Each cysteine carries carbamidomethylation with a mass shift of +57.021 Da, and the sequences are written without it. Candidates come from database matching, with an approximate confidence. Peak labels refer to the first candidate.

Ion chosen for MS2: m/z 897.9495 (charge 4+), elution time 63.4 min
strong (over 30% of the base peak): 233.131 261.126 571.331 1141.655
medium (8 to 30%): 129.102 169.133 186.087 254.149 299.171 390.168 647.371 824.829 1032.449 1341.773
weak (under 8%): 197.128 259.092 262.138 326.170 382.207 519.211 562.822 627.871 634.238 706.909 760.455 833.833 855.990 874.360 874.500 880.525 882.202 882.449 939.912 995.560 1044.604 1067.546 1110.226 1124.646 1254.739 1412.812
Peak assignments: {"y11": 1141.655, "a2": 233.131, "y11 2+": 571.331, "b2": 261.126, "b3": 390.168, "LGQ internal": 299.171, "y6": 647.371, "GQ internal": 186.087, "y13": 1341.773, "y1-H2O": 129.102, "b14-H2O 2+": 824.829, "b18 2+": 1032.449, "y10": 1044.604, "b15-H2O 2+": 874.360, "y8": 874.500, "y12 2+": 627.871, "y14": 1412.812, "y2": 262.138, "EE internal": 259.092, "PGLN internal": 382.207, "b4": 519.211, "b2-CH4SO": 197.128, "y17 2+": 855.990, "y7": 760.455, "y11-NH3 2+": 562.822, "y14 2+": 706.909, "b14 2+": 833.833, "b5": 634.238, "y31 3+": 1110.226, "y12": 1254.739, "b3-CH4SO": 326.170, "b16 2+": 939.912}
Candidate peptides:
- M[Oxidation]IEEDTEEEEEKASVLGQLASLPGLNLGSLKDK 0.99
Molecular formula: C152H254N38O59S
Calculated monoisotopic mass: 3587.7764 Da
Mass error: -2.1 ppm
Matched intensity: 89%
Backbone bonds with an ion: 16 of 32
Organism: Homo sapiens
Precursor neutral mass: 3587.769 Da
Order taken from the database: M1-I2, T6-S14, V15-L16, G17-Q18, G24-L25, G28-K31, D32-K33

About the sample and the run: The sample analysed here came from Homo sapiens. Digest: trypsin. Fragmentation type: HCD.